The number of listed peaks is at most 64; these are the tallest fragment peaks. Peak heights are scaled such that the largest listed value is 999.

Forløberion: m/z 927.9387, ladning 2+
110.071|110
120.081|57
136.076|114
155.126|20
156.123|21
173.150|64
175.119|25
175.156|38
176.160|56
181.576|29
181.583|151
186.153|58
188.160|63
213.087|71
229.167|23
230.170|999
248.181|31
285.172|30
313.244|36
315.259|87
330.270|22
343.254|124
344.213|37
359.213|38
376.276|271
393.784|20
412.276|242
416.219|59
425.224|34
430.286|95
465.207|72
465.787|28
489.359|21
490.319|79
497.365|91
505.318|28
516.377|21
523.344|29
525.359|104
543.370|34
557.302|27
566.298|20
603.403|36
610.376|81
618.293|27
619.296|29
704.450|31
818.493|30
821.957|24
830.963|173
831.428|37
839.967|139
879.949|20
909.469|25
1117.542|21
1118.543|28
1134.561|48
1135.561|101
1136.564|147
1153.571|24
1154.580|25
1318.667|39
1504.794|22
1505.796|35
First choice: [TMT6plex]-IS[Phospho]IPES[Phospho]NDSFK[TMT6plex]
How sure: confident
Molecular formula: C70[13C]8H127N15[15N]2O30P2
Calculated monoisotopic mass: 1853.8619 Da
Mass error: +0.5 ppm
Matched intensity: 44%
From protein: Uncharacterized protein (PF3D7_0714200, Q8IBV5)
Position in protein: 194-204
Identified fragments:
376.276  y1
523.344  y2
610.376  y3
343.254  b1
1134.561  y8-H3PO4
412.276  b2-H3PO4
525.359  b3-H3PO4
831.428  b5-H2O
315.259  a1
120.081  immonium F
230.170  cleaved tag

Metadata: The specimen is from Plasmodium falciparum 3D7. The sample: strain: 3D7 DiCre PP7-HA:loxP; material: schizonts (saponin-lysed parasite pellet); medium: RPMI 1640 with Albumax II in human erythrocytes; extract: SMOAC phosphopeptide enrichment, basic reversed-phase fractionation; tmt channels: vehicle (DMSO) vs rapamycin-induced PP7 disruption, 5 each; fraction: fraction 4. Proteins were proteolysed with trypsin. Instrument and fragmentation method: Orbitrap Eclipse, HCD.